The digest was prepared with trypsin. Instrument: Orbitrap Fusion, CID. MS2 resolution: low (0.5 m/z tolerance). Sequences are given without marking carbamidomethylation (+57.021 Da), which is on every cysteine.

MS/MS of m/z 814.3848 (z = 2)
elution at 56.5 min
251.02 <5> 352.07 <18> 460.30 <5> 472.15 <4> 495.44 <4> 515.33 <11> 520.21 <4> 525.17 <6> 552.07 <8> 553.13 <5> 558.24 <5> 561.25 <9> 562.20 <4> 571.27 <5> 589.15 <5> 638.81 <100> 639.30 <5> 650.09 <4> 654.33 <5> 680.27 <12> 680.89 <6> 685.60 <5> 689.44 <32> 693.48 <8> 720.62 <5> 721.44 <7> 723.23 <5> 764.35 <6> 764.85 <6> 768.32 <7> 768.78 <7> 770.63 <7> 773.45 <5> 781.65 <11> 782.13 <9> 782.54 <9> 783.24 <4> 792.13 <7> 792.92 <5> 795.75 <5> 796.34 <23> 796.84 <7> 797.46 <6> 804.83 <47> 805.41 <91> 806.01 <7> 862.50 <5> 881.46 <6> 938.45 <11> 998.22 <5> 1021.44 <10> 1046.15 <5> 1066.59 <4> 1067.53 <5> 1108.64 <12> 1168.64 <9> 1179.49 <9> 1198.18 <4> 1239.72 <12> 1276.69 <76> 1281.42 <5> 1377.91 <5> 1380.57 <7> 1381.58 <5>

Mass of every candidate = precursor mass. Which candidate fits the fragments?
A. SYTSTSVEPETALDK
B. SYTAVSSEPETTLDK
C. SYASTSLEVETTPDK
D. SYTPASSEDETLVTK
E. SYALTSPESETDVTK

SYTPASSEDETLVTK, option D.

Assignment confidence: confident, 99%
Peak labels:
- 251.02: b2
- 352.07: b3
- 460.30: y4
- 520.21: b5
- 561.25: y5
- 562.20: y5 iso1
- 589.15: b6-18
- 638.81: y12(2+)
- 680.27: y13-18(2+)
- 689.44: y13(2+)
- 938.45: b9
- 1021.44: y9
- 1067.53: b10
- 1108.64: y10
- 1168.64: b11
- 1179.49: y11
- 1276.69: y12
- 1281.42: b12
- 1380.57: b13
- 1381.58: b13 iso1